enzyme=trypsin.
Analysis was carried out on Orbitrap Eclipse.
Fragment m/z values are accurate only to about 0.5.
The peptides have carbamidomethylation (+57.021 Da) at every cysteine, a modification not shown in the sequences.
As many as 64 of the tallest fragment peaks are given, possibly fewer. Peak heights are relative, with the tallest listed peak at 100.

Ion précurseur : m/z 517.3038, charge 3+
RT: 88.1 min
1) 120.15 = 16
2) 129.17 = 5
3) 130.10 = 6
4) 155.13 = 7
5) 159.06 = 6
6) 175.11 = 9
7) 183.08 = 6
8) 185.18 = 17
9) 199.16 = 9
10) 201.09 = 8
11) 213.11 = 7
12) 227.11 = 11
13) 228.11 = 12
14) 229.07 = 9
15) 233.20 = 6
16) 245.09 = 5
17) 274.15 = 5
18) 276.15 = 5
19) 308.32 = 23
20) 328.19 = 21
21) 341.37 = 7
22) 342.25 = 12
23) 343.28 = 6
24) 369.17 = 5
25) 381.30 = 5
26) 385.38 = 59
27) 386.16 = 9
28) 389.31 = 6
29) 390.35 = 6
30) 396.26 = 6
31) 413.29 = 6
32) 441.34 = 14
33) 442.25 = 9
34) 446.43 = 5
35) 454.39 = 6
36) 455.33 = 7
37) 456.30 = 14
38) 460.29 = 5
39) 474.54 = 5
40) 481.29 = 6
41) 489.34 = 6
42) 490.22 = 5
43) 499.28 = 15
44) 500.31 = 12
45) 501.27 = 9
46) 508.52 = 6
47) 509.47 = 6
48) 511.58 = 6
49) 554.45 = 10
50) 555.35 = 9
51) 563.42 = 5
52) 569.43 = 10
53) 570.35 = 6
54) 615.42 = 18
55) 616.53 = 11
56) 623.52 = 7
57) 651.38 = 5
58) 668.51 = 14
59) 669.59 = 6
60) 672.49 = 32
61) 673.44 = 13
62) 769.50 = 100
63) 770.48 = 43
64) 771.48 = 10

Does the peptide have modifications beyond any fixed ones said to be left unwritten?
No modifications to list.

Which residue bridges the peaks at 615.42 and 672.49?
Gap: 57.07 | Match: glycine (G) | Residue mass: 57.02

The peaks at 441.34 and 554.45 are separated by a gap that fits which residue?
Taking the difference yields 113.11, in agreement with leucine or isoleucine (L/I), residue mass 113.08.

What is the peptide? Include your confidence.
LVDLLNIPGPEITR [99%]

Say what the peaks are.
175.11 is y1, 185.18 is a2, 276.15 is y2, 308.32 is y5(2+), 328.19 is b3, 385.38 is y7(2+), 389.31 is y3, 441.34 is b4, 554.45 is b5, 615.42 is y5, 668.51 is b6, 672.49 is y6, 673.44 is y6 M+1, 769.50 is y7, 770.48 is y7 M+1

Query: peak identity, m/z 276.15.
The peak at m/z 276.15 belongs to y2, i.e. the last 2 residues (TR), charge 1+.

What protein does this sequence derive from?
Uncharacterized protein (TGME49_243200, A0A125YT41), residues 278 to 291.

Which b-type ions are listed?
b3, b4, b5 and b6.